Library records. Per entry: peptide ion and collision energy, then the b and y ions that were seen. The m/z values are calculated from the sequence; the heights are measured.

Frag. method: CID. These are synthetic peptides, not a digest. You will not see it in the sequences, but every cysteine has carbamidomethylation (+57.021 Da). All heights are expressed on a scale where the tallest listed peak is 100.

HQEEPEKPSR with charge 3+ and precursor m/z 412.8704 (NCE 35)
(175.12,6) [y1]
(180.11,3) [y3++]
(244.15,7) [y4++]
(262.15,3) [y2]
(266.12,7) [b2]
(311.14,7) [b5++]
(357.20,56) [y6++]
(359.20,84) [y3]
(375.66,13) [b6++]
(395.17,100) [b3]
(421.72,3) [y7++]
(486.24,23) [y8++]
(487.30,16) [y4]
(488.23,6) [b8++]
(524.21,42) [b4]
(550.27,32) [y9++]
(616.34,5) [y5]
(621.26,4) [b5]
(713.39,7) [y6]
(750.31,14) [b6]
(878.40,2) [b7]

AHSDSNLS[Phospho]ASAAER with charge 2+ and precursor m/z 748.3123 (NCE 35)
(209.10,8) [b2]
(296.14,15) [b3]
(304.16,18) [y2]
(363.16,3) [b7++]
(375.20,25) [y3]
(386.16,5) [y7++]
(411.16,38) [b4]
(442.70,5) [y8++]
(446.24,38) [y4]
(482.18,2) [b9++]
(498.19,12) [b5]
(525.70,2) [b10++]
(533.27,60) [y5]
(543.23,6) [y10++]
(600.75,3) [y11++]
(604.30,64) [y6]
(612.24,29) [b6]
(644.26,13) [y12++]
(661.26,5) [b13++]
(712.79,39) [y13++]
(725.32,54) [b7]
(771.30,42) [y7]
(884.39,14) [y8]
(892.32,9) [b8]
(963.36,7) [b9]
(998.43,13) [y9]
(1050.39,6) [b10]
(1085.46,47) [y10]
(1121.43,10) [b11]
(1192.46,8) [b12]
(1200.49,31) [y11]
(1287.52,100) [y12]
(1321.51,14) [b13]

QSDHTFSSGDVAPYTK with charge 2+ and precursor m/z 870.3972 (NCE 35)
(468.18,6) [b4]
(508.28,71) [y4]
(531.71,3) [b10++]
(569.23,13) [b5]
(579.31,19) [y5]
(678.38,26) [y6]
(705.34,100) [y13++]
(716.30,10) [b6]
(762.85,6) [y14++]
(793.41,6) [y7]
(797.34,10) [b15++]
(803.33,10) [b7]
(806.37,19) [y15++]
(850.43,16) [y8]
(937.46,16) [y9]
(947.39,3) [b9]
(1024.49,39) [y10]
(1062.41,19) [b10]
(1161.48,16) [b11]
(1171.56,42) [y11]
(1232.52,58) [b12]
(1272.61,29) [y12]
(1492.63,3) [b14]
(1593.68,10) [b15]

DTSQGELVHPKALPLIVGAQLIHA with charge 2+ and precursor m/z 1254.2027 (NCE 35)
(453.28,3) [y4]
(581.34,2) [y5]
(618.24,3) [b6]
(652.38,2) [y6]
(709.40,9) [y7]
(722.46,2) [y14++]
(731.32,5) [b7]
(770.98,2) [y15++]
(793.93,2) [b15++]
(808.47,8) [y8]
(830.39,18) [b8]
(839.51,7) [y16++]
(850.47,4) [b16++]
(889.05,5) [y17++]
(900.01,4) [b17++]
(921.55,8) [y9]
(928.52,2) [b18++]
(945.59,12) [y18++]
(964.04,7) [b19++]
(967.45,69) [b9]
(1010.11,7) [y19++]
(1028.07,28) [b20++]
(1034.64,5) [y10]
(1038.62,10) [y20++]
(1064.50,5) [b10]
(1084.61,40) [b21++]
(1102.65,4) [y21++]
(1131.69,39) [y11]
(1141.15,54) [b22++]
(1146.17,7) [y22++]
(1192.60,14) [b11]
(1196.69,93) [y23++]
(1209.68,100) [b23++]
(1244.77,7) [y12]
(1263.63,2) [b12]
(1315.81,20) [y13]
(1376.72,31) [b13]
(1443.90,7) [y14]
(1473.77,1) [b14]
(1540.96,86) [y15]
(1586.85,7) [b15]
(1678.02,26) [y16]
(1699.94,14) [b16]
(1777.08,6) [y17]
(1799.01,16) [b17]
(1856.03,2) [b18]
(1927.06,5) [b19]

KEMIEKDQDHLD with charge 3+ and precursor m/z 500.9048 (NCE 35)
(247.13,15) [y2]
(251.64,1) [b4++]
(258.14,3) [b2]
(371.65,6) [y6++]
(380.21,2) [b6++]
(384.19,6) [y3]
(389.19,4) [b3]
(435.70,8) [y7++]
(437.72,12) [b7++]
(556.76,12) [y9++]
(559.26,6) [b9++]
(622.28,59) [y10++]
(627.27,10) [y5]
(627.79,76) [b10++]
(631.31,9) [b5]
(684.33,10) [b11++]
(686.81,100) [y11++]
(742.30,18) [y6]
(759.41,4) [b6]
(870.40,4) [y7]
(999.44,3) [y8]

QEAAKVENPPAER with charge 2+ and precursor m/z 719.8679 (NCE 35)
(258.11,17) [b2]
(304.16,17) [y2]
(329.15,17) [b3]
(472.25,17) [y4]
(520.28,17) [y9++]
(532.77,8) [b10++]
(569.30,100) [y5]
(591.32,25) [y11++]
(627.35,17) [b6]
(632.81,17) [b12++]
(655.84,50) [y12++]
(683.35,67) [y6]
(756.39,17) [b7]
(812.39,42) [y7]
(870.43,25) [b8]
(911.46,67) [y8]
(1039.55,8) [y9]
(1135.57,8) [b11]